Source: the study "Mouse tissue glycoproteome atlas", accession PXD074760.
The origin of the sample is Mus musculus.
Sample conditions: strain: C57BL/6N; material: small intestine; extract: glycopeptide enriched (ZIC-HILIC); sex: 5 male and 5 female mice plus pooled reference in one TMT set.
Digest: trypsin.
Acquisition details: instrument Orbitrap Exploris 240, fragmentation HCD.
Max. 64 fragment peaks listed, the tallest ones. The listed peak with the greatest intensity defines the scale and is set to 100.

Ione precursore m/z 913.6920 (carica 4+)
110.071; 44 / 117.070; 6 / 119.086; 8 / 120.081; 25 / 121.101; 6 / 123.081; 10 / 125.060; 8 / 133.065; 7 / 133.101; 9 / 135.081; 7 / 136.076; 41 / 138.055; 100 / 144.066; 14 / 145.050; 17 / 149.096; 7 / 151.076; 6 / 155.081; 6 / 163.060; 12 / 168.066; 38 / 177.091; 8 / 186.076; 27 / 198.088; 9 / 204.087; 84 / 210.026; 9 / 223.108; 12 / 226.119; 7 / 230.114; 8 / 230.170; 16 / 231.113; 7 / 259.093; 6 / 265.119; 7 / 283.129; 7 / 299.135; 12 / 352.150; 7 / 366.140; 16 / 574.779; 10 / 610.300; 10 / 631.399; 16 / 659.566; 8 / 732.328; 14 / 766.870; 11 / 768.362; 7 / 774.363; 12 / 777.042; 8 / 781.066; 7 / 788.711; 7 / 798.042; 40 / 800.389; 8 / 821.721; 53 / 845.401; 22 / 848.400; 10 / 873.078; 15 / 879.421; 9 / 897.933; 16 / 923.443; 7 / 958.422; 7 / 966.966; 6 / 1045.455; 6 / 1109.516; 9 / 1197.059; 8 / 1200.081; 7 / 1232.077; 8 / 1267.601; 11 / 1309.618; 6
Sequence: [+229.1629]-RAM[+15.9949]ANC[+57.0215]QAAQGQYVHTGSSGAAATQSLFTASYT
Confidence: 0.90
Other candidates: nothing close
Modifications: a TMT 6/10/11-plex tag on the N-terminus, oxidation on M3 and carbamidomethylation on C6; Formula: C150[13C]4H240N45[15N]O53S2; Bonds covered: 10 of 32; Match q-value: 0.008; Specificity: one end was not made by the enzyme; Stretches of unproven order: R1-A8, Q10-Q12, H15-G20, T24-S31, Y32-T33
Fragment matches:
110.071; 44 immonium H / 117.070; 6 unassigned / 119.086; 8 unassigned / 120.081; 25 immonium F / 121.101; 6 unassigned / 123.081; 10 unassigned / 125.060; 8 unassigned / 133.065; 7 unassigned / 133.101; 9 unassigned / 135.081; 7 unassigned / 136.076; 41 immonium Y / 138.055; 100 unassigned / 144.066; 14 unassigned / 145.050; 17 unassigned / 149.096; 7 unassigned / 151.076; 6 unassigned / 155.081; 6 unassigned / 163.060; 12 unassigned / 168.066; 38 unassigned / 177.091; 8 unassigned / 186.076; 27 unassigned / 198.088; 9 unassigned / 204.087; 84 unassigned / 210.026; 9 unassigned / 223.108; 12 unassigned / 226.119; 7 unassigned / 230.114; 8 unassigned / 230.170; 16 intact tag / 231.113; 7 unassigned / 259.093; 6 unassigned / 265.119; 7 y2-H2O / 283.129; 7 y2 / 299.135; 12 unassigned / 352.150; 7 y3-H2O / 366.140; 16 unassigned / 574.779; 10 b8^2 / 610.300; 10 b9^2 / 631.399; 16 unassigned / 659.566; 8 unassigned / 732.328; 14 unassigned / 766.870; 11 b12^2 / 768.362; 7 unassigned / 774.363; 12 b20^3 / 777.042; 8 unassigned / 781.066; 7 unassigned / 788.711; 7 unassigned / 798.042; 40 b21^3 / 800.389; 8 unassigned / 821.721; 53 b22^3 / 845.401; 22 b23^3 / 848.400; 10 b13^2 / 873.078; 15 unassigned / 879.421; 9 unassigned / 897.933; 16 b14^2 / 923.443; 7 unassigned / 958.422; 7 unassigned / 966.966; 6 unassigned / 1045.455; 6 unassigned / 1109.516; 9 unassigned / 1197.059; 8 unassigned / 1200.081; 7 unassigned / 1232.077; 8 b22^2 / 1267.601; 11 b23^2 / 1309.618; 6 b24-NH3^2